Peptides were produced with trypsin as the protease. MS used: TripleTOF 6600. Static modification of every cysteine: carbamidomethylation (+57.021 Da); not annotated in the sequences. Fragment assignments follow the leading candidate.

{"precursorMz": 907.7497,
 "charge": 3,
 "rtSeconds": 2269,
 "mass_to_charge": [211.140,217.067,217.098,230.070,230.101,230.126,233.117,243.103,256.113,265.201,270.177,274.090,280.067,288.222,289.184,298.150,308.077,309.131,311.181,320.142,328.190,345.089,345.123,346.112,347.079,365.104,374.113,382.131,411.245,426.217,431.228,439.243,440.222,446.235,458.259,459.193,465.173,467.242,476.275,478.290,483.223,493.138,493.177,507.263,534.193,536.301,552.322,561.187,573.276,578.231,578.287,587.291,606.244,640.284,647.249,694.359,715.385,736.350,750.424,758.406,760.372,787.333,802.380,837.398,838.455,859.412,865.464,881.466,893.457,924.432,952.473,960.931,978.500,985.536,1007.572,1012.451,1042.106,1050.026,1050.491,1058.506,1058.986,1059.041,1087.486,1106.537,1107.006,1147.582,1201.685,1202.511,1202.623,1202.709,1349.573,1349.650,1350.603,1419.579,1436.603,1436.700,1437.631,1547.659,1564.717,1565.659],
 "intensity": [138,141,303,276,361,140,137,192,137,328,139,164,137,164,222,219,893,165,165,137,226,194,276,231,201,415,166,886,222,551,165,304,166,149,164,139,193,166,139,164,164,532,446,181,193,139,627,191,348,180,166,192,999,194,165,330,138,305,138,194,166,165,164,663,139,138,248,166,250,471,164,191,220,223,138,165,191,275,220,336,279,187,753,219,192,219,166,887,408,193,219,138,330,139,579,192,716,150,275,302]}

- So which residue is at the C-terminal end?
  R, that is, arginine.

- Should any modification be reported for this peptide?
  Yes - oxidation on M1.

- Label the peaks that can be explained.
  243.103 [int(GGQ)] | 280.067 [a2] | 308.077 [b2] | 346.112 [int(CGQ)] | 347.079 [b3-H2O] | 365.104 [b3] | 426.217 [y3] | 493.138 [b4] | 573.276 [y4] | 606.244 [b5] | 736.350 [y5] | 802.380 [b7] | 837.398 [y6] | 859.412 [b8] | 924.432 [y7] | 1050.026 [y18-NH3(2+)] | 1058.506 [y18(2+)] | 1087.486 [y8] | 1106.537 [y19-NH3(2+)] | 1202.511 [y9] | 1349.573 [y10] | 1419.579 [y11-NH3] | 1436.603 [y11] | 1547.659 [y12-NH3] | 1564.717 [y12]

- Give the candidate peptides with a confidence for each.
  1) M[Oxidation]CGQIPVGGQLQSFDYSTYFHNR, 99%

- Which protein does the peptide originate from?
  Uncharacterized protein (COLO4_36120, A0A1R3GB26), residues 222 to 244.

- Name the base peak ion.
  m/z 606.244: b5, the first 5 residues (MCGQI), charge 1+.

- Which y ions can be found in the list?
  y3, y4, y5, y6, y7, y8, y9, y10, y11, y12 and y18.